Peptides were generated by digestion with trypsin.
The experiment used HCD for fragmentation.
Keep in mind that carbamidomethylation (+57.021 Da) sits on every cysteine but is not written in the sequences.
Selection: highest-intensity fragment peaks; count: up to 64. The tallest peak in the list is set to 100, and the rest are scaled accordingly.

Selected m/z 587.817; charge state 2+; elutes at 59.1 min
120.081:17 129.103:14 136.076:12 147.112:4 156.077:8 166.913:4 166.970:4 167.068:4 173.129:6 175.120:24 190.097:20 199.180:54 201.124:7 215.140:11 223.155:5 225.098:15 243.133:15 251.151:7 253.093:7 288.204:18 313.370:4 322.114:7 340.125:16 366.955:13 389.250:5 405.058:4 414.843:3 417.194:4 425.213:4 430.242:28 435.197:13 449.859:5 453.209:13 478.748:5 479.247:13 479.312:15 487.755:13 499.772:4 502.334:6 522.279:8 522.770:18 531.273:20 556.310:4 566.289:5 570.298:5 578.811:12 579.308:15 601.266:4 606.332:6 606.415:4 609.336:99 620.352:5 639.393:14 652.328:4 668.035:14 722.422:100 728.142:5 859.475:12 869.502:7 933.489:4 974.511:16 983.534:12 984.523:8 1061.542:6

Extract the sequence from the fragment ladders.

Precursor m/z 587.817 at 2+ works out to 1173.619 Da neutral mass.

The y-ion series, read from the C-terminus, with a start of 19.018 (water plus a proton):
y1 175.120: +156.102 = R
y 609.336: +434.216 = unidentified residues
y 722.422: +113.086 = L/I
y 859.475: +137.053 = H
y 974.511: +115.036 = a mass that would fit D
y 1061.542: +87.031 = S
Subtracting the last y ion from MH+: 113.08 = L/I

b ions in order from the N-terminus, measured from a proton (1.007):
b2 201.124: +200.117 = a gap, perhaps L/I + S, or T + V
b4 453.209: +252.085 = a gap, perhaps D + H
b5 566.289: +113.080 = L/I

So far the sequence reads LS[115.036 Da]HL[434.216 Da]R, with masses in place of the unread parts. I and L are not distinguished.

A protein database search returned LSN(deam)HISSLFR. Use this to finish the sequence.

N(deam) weighs 115.027, for the gap of 115.036.
SSLF weighs 434.217, for the gap of 434.216.
Whole peptide: calculated 1173.614 Da, measured 1173.619.

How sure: confident
Fragment assignments: 120.08 immonium F, 173.13 a2, 175.12 y1, 201.12 b2, 223.16 internal-HI-CO, 225.10 internal-N(deam)H-CO, 251.15 internal-HI, 253.09 internal-N(deam)H, 322.11 internal-SN(deam)H-H2O, 340.13 internal-SN(deam)H, 425.21 a4, 430.24 y7 2+, 435.20 b4-H2O, 453.21 b4, 478.75 y8-H2O 2+, 479.25 y8-NH3 2+, 487.76 y8 2+, 531.27 y9 2+, 566.29 b5, 578.81 parent-H2O 2+, 579.31 parent-NH3 2+, 609.34 y5, 722.42 y6, 859.48 y7, 974.51 y8, 1061.54 y9